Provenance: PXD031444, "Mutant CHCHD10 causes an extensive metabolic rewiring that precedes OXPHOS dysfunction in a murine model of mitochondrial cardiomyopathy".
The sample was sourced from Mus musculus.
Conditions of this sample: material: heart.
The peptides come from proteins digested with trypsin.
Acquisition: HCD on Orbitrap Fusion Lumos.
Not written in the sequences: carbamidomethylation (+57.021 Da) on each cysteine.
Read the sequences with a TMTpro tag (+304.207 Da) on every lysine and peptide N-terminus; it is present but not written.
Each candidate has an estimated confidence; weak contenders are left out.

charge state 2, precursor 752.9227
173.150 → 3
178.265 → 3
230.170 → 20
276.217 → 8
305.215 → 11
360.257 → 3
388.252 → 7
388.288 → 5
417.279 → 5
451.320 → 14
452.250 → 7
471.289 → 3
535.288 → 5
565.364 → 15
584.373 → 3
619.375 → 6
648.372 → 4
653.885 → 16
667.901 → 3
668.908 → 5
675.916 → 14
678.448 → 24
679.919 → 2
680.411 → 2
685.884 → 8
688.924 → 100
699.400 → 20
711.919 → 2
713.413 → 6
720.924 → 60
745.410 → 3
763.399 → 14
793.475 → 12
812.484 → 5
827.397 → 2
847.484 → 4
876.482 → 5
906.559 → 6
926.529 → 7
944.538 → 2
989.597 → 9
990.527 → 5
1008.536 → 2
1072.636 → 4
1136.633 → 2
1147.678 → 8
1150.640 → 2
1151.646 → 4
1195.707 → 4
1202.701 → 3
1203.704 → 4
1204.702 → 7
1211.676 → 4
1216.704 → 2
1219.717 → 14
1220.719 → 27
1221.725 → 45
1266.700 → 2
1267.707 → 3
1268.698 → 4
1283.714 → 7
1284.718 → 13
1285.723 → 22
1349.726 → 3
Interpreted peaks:
m/z 451.320: y1 +K
m/z 565.364: y2 +N
m/z 678.448: y3 +L
m/z 793.475: y4 +D
m/z 906.559: y5 +L
m/z 452.250: b1 +M[+15.9949]
m/z 827.397: b4 +M[+15.9949]LD
m/z 989.597: y6-CH4SO
m/z 535.288: b2-CH4SO
m/z 648.372: b3-CH4SO
m/z 763.399: b4-CH4SO
m/z 876.482: b5-CH4SO
m/z 990.527: b6-CH4SO
m/z 720.924: p-CH4SO++
m/z 305.215: intact tag
Ranked matches:
1) M[+15.9949]M[+15.9949]LDLNK	0.90
Chemical formula: C52[13C]14H115N11[15N]4O19S2; Theoretical neutral mass: 1503.8286 Da; Mass error: +1.5 ppm; Share of listed intensity explained: 30%; Bond coverage: 6 of 6; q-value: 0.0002; Source protein: Trifunctional enzyme subunit beta, mitochondrial (Hadhb, Q99JY0); Observed mass: 1503.831 Da